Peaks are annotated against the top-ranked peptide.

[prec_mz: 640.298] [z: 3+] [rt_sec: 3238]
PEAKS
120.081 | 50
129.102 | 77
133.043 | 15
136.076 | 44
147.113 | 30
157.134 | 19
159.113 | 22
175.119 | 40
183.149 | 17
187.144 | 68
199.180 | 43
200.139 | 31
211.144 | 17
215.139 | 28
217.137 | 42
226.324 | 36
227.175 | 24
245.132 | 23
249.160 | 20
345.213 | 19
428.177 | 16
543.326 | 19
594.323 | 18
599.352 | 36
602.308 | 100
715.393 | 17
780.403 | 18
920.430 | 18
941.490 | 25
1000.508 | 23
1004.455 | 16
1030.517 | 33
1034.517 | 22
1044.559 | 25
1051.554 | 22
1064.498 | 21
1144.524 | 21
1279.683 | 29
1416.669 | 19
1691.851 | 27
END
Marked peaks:
- 175.12: y1+
- 602.31: y5+
- 715.39: y6+
- 941.49: y8+
- 133.04: a1+
Proposed peptide: C[+57.0215]TEEGKWSPELPVC[+57.0215]AR
Estimated probability: 90%
Not ruled out: none found
Theoretical neutral mass: 1917.8713 Da
Intensity explained: 17%
Bonds covered: 4 of 15
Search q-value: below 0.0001
Protein: Beta-2-glycoprotein 1 (Apoh, P26644)
Taxon: Rattus norvegicus
Measured neutral mass: 1917.872 Da
Stretches of unproven order: C1-S8, P9-E10, P12-A15

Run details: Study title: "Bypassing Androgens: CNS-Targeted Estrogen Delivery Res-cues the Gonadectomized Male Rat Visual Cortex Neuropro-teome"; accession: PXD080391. Sampled organism(s): Rattus norvegicus. Conditions of this sample: strain: Brown Norway; material: visual cortex; treatment: orchiectomy. The digesting enzyme was trypsin. Mass spectrometer: Orbitrap Exploris 480.